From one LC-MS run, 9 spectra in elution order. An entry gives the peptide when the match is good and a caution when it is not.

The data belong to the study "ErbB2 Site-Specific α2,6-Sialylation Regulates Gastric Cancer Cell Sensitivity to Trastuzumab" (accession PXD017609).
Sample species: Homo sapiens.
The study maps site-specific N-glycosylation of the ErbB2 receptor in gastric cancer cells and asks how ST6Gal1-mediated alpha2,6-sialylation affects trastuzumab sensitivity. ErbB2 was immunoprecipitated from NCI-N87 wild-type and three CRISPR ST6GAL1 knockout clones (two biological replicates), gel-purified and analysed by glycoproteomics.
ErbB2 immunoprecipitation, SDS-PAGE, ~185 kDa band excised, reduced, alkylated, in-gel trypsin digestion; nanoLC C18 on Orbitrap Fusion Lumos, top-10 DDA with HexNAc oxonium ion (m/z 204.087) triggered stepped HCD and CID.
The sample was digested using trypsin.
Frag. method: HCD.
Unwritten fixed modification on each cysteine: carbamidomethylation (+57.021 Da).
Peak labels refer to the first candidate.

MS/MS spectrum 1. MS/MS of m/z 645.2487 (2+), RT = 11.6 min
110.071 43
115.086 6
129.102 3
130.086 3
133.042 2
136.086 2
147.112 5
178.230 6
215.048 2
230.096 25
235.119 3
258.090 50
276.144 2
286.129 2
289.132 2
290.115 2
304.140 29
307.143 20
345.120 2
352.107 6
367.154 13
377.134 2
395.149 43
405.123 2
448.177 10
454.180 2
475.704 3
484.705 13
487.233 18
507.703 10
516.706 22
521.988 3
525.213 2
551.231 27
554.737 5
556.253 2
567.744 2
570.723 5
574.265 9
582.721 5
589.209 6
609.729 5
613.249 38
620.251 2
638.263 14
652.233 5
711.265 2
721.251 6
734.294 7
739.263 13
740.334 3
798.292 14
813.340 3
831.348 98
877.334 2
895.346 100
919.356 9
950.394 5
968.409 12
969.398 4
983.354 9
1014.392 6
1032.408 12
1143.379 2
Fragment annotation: y(7) = 895.346, y(7)-CH4SO = 831.348, b(2) = 258.090, b(3) = 395.149, immonium H = 110.071, prec-CH4SO++ = 613.249, y(4) = 551.231, a(2) = 230.096, y(8)++ = 516.706, y(2) = 307.143, y(4)-CH4SO = 487.233, y(6) = 798.292, y(5) = 638.263, b(6) = 739.263, y(8)-CH4SO++ = 484.705, a(3) = 367.154, y(8)-CH4SO = 968.409, y(8) = 1032.408, y(7)++ = 448.177, y(8)-H2O++ = 507.703, y(5)-CH4SO = 574.265, b(8) = 983.354, b(8)-CH4SO = 919.356, y(6)-CH4SO = 734.294, b(6)-H2O = 721.251, internal PCSPM(+15.99) = 589.209, y(8)-H2O = 1014.392, y(1) = 147.112, b(5) = 652.233, internal HP = 235.119, y(1)-H2O = 129.102, y(1)-NH3 = 130.086, immonium C(cam) = 133.042, internal PCS = 345.120, y(2)-H2O = 289.132, b(9) = 1143.379, b(3)-H2O = 377.134, y(7)-H2O = 877.334, a(6) = 711.265, y(3) = 454.180, y(2)-NH3 = 290.115, internal PM(+15.99)C = 405.123, y(5)-H2O = 620.251
Call: (+26.02)-ACHPCSPM(+15.99)CK
Confidence in the match: highly likely, 90%
Theoretical neutral mass: 1288.4821 Da | Matched intensity: 87% | Cleavages seen: 8 of 9 | Order not fixed by the main ion series: A1-C2

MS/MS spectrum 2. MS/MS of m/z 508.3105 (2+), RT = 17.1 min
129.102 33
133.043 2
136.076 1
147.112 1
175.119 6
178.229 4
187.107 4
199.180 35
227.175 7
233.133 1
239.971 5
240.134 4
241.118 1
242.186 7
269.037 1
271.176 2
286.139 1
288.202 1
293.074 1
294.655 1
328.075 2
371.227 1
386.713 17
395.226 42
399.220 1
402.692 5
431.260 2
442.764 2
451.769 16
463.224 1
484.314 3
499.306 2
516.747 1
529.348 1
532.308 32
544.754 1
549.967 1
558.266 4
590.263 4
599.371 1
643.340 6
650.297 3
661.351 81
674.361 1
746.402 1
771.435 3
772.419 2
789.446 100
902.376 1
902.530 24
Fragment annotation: y(6) = 789.446, y(5) = 661.351, y(6)++ = 395.226, a(2) = 199.180, y(4) = 532.308, y(7) = 902.530, y(6)-NH3++ = 386.713, y(7)++ = 451.769, b(2) = 227.175, internal LK = 242.186, y(1) = 175.119, y(5)-H2O = 643.340, y(6)-H2O = 771.435, b(4) = 484.314, y(7)-H2O++ = 442.764, y(3) = 431.260, prec-H2O++ = 499.306, y(6)-NH3 = 772.419, y(2)-NH3 = 271.176, y(2) = 288.202, internal LKE = 371.227
Call: ILKETE(+14.02)LR
Confidence in the match: highly likely, 90%
Theoretical neutral mass: 1014.6073 Da | Matched intensity: 81% | Cleavages seen: 7 of 7 | Order not fixed by the main ion series: none

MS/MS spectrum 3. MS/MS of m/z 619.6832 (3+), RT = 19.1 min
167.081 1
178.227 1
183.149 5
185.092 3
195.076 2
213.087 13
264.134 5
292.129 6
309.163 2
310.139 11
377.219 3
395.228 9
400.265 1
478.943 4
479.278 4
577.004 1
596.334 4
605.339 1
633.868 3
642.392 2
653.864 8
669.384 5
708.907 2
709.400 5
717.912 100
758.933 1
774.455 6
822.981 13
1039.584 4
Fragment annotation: y(14)++ = 717.912, b(2) = 213.087, y(16)++ = 822.981, b(3) = 310.139, y(15)++ = 774.455, b(3)-H2O = 292.129, y(13)++ = 669.384, y(14)-NH3++ = 709.400, y(10) = 1039.584, a(2) = 185.092, y(12)++ = 633.868, b(2)-H2O = 195.076, y(14)-H2O++ = 708.907, y(5) = 642.392, y(3) = 400.265
Call: (+26.02)-EGPLPAARPAGATLERPK
Confidence in the match: less likely, 35%

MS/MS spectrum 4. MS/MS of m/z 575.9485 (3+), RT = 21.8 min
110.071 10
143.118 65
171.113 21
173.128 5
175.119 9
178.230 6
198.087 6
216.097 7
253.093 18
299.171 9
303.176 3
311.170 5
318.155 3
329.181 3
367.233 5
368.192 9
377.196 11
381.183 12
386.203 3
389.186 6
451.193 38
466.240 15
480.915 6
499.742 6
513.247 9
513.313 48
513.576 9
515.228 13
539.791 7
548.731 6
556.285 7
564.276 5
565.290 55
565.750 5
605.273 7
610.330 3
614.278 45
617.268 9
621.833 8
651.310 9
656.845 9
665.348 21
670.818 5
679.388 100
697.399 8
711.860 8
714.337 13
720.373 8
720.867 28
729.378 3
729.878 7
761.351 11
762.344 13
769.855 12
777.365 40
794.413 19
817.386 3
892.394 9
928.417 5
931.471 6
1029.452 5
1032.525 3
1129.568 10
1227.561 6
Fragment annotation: a(2) = 143.118, y(10)-H3PO4++ = 565.290, y(4) = 513.313, y(10)++ = 614.278, y(6) = 777.365, internal PTHD = 451.193, y(12)-H3PO4++ = 665.348, b(2) = 171.113, y(7)-H3PO4 = 794.413, internal HD = 253.093, y(12)++ = 714.337, y(8)++ = 515.228, y(13)-NH3++ = 769.855, immonium H = 110.071, y(10)-H3PO4 = 1129.568, b(3) = 299.171, y(1) = 175.119, b(4)-H2O = 368.192, y(7) = 892.394, y(11)-H3PO4++ = 621.833, internal QS = 216.097, y(10)-H2O++ = 605.273, y(6)++ = 389.186, b(9)-H2O = 931.471, y(10) = 1227.561, internal QS-H2O = 198.087, internal LQS-H2O = 311.170, y(11)++ = 670.818, y(9)++ = 565.750, y(8) = 1029.452, y(2) = 303.176, b(4) = 386.203, y(13)-H3PO4++ = 729.378, internal LQS = 329.181, y(9)-H3PO4 = 1032.525
Call: GLQSLPTHDPS(+79.97)PLQR
Confidence in the match: almost certain, 99%
Theoretical neutral mass: 1724.8247 Da | Matched intensity: 62% | Cleavages seen: 11 of 14 | Order not fixed by the main ion series: G1-L2, P10-S11, P12-L13

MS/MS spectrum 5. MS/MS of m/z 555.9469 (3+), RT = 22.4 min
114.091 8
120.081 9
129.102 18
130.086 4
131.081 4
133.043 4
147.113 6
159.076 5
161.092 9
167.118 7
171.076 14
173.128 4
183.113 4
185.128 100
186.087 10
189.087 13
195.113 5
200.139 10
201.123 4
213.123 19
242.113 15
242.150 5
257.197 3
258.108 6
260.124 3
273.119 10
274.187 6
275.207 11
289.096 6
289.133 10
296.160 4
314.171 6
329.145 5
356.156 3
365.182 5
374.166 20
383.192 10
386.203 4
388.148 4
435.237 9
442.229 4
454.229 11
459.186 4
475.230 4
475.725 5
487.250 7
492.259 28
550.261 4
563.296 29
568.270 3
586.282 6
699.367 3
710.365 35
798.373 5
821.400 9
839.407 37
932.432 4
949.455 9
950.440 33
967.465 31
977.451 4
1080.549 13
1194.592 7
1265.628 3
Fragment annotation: a(2) = 185.128, y(7) = 839.407, y(6) = 710.365, y(8)-NH3 = 950.440, y(8) = 967.465, y(5) = 563.296, y(4) = 492.259, internal TSAN = 374.166, b(2) = 213.123, y(1)-H2O = 129.102, internal TSA-H2O = 242.113, internal TS-H2O = 171.076, y(9) = 1080.549, internal TS = 189.087, y(2) = 275.207, b(5)-H2O = 454.229, internal SAN = 273.119, internal CK = 289.133, internal AN = 186.087, b(4)-H2O = 383.192, internal TS-CO = 161.092, y(7)-H2O = 821.400, immonium F = 120.081, y(8)-H2O = 949.455, y(3) = 435.237, y(10) = 1194.592, b(6) = 586.282, internal AGC = 289.096, internal QE = 258.108, y(1) = 147.113, b(3) = 314.171, b(2)-H2O = 195.113, internal SA = 159.076, y(8)-NH3++ = 475.725, internal IQ = 242.150, b(3)-H2O = 296.160, internal SA-CO = 131.081, internal VT = 201.123, y(4)-NH3 = 475.230, internal VT-H2O = 183.113, internal VT-CO = 173.128, immonium C(cam) = 133.043, internal SANI = 386.203, y(1)-NH3 = 130.086, b(6)-H2O = 568.270, internal TSA = 260.124, y(11) = 1265.628, b(7) = 699.367, y(2)-H2O = 257.197
Call: (+42.01)-AVTSANIQEFAGCKK
Confidence in the match: highly likely, 85%
Theoretical neutral mass: 1664.8192 Da | Matched intensity: 89% | Cleavages seen: 13 of 14 | Order not fixed by the main ion series: A1-V2

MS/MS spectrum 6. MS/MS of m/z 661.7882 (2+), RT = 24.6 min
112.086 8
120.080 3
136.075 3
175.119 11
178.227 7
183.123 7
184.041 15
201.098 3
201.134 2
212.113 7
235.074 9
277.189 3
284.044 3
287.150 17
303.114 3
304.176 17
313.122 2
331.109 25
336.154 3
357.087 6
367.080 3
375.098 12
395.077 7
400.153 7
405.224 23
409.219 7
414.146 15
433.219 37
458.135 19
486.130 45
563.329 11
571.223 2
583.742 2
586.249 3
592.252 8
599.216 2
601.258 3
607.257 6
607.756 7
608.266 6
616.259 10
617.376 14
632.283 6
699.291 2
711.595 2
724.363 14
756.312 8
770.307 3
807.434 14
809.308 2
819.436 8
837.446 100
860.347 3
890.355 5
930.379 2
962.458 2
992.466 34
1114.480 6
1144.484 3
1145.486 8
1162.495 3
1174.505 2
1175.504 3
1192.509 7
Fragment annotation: y(7) = 837.446, b(3) = 486.130, a(3) = 458.135, b(2)-NH3 = 287.150, b(2) = 304.176, y(6) = 724.363, y(1) = 175.119, y(7)-H2O = 819.436, immonium R-NH3 = 112.086, y(3) = 409.219, y(5)-NH3 = 608.266, y(9) = 1175.504, immonium F = 120.080, b(4) = 599.216, a(4) = 571.223
Call: FRELVSEFSR with an iron(III) ion in place of three protons (+52.911 Da) (unlocalised)
Confidence in the match: highly likely, 90%

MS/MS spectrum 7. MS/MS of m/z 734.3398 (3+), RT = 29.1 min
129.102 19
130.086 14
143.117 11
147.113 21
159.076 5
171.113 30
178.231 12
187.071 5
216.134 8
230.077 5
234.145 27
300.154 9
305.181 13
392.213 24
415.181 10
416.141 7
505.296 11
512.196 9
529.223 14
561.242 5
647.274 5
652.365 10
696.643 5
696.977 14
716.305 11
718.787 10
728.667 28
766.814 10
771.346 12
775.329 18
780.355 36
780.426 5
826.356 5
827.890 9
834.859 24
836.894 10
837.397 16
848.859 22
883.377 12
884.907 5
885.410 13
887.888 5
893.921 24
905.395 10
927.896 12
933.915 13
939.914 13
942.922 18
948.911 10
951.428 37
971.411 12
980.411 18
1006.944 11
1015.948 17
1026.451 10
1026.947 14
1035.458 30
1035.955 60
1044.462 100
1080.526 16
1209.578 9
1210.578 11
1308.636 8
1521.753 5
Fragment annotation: nothing assigned
Call: unidentified

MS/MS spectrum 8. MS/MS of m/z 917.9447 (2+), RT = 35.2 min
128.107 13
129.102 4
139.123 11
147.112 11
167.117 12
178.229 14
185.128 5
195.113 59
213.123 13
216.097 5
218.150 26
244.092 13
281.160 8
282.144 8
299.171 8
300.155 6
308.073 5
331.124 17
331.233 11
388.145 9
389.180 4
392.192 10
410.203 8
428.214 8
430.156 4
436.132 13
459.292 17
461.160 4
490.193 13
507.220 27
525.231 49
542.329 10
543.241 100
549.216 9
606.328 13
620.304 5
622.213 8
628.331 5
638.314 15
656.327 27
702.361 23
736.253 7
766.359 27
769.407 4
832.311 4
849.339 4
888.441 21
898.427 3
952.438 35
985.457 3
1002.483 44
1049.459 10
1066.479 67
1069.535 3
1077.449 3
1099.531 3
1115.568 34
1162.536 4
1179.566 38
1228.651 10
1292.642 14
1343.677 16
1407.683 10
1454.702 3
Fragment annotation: b(5) = 543.241, y(8) = 1066.479, b(2)-H2O = 195.113, b(5)-H2O = 525.231, y(8)-CH4SO = 1002.483, y(9) = 1179.566, y(7) = 952.438, y(9)-CH4SO = 1115.568, b(6) = 656.327, y(6) = 766.359, y(2) = 218.150, y(6)-CH4SO = 702.361, y(7)-CH4SO = 888.441, internal SQD = 331.124, y(4) = 459.292, y(11)-CH4SO = 1343.677, b(6)-H2O = 638.314, y(10) = 1292.642, internal CM(+15.99)Q = 436.132, a(1) = 128.107, y(5) = 606.328, internal QD = 244.092, b(2) = 213.123, y(3) = 331.233, y(1) = 147.112, y(11) = 1407.683, y(8)-NH3 = 1049.459, y(10)-CH4SO = 1228.651, y(5)-CH4SO = 542.329, internal GSQD = 388.145, internal CM(+15.99)QI = 549.216, b(3)-H2O = 282.144, b(4)-H2O = 410.203, internal WCM(+15.99)Q = 622.213, b(4) = 428.214, b(3) = 300.155, internal SQ = 216.097, a(2) = 185.128, a(6) = 628.331, internal CM(+15.99) = 308.073, y(1)-H2O = 129.102, b(7) = 769.407, internal NWC = 461.160, y(9)-NH3 = 1162.536, b(9) = 1069.535
Call: (+42.01)-LGSQDLLNWCM(+15.99)QIAK
Confidence in the match: more likely than not, 75%

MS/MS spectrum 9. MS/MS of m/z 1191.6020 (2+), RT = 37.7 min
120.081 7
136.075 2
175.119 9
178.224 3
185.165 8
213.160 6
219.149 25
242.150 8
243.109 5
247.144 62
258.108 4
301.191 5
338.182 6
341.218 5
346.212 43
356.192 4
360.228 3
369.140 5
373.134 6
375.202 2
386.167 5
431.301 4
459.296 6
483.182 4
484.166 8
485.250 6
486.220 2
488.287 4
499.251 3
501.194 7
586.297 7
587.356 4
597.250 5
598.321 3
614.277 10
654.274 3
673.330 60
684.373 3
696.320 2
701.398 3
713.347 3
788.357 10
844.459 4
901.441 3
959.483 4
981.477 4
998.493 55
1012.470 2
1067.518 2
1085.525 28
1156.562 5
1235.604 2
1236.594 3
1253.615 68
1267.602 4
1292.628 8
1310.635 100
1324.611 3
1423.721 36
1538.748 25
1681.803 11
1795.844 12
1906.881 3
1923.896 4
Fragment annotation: y(12) = 1310.635, y(11) = 1253.615, b(2) = 247.144, y(5) = 673.330, y(8) = 998.493, b(3) = 346.212, y(13) = 1423.721, y(9) = 1085.525, a(2) = 219.149, y(14) = 1538.748, y(16) = 1795.844, y(15) = 1681.803, y(6) = 788.357, y(1) = 175.119, internal IQ = 242.150, internal VI-CO = 185.165, y(12)-H2O = 1292.628, internal QNE(+14.02)D = 501.194, immonium F = 120.081, y(4) = 586.297, b(4) = 459.296, internal VI = 213.160, internal NE(+14.02)D = 373.134, y(3) = 485.250, y(2) = 338.182, internal VIQ = 341.218, internal QN = 243.109, y(10) = 1156.562, internal QNE(+14.02) = 386.167, internal NE(+14.02) = 258.108, internal IQN = 356.192, a(4) = 431.301, b(7) = 844.459, b(5) = 587.356, b(8) = 959.483, y(17) = 1923.896, y(17)-NH3 = 1906.881, b(6)-NH3 = 684.373, internal IQNE(+14.02) = 499.251, b(6) = 701.398, y(11)-NH3 = 1236.594, y(7) = 901.441, y(9)-H2O = 1067.518, y(11)-H2O = 1235.604, immonium Y = 136.075, internal NE(+14.02)DL = 486.220
Call: FVVIQNE(+14.02)DLGPASPLDSTFYR
Confidence in the match: highly likely, 90%
Theoretical neutral mass: 2381.1903 Da | Matched intensity: 91% | Cleavages seen: 19 of 20 | Order not fixed by the main ion series: F1-V2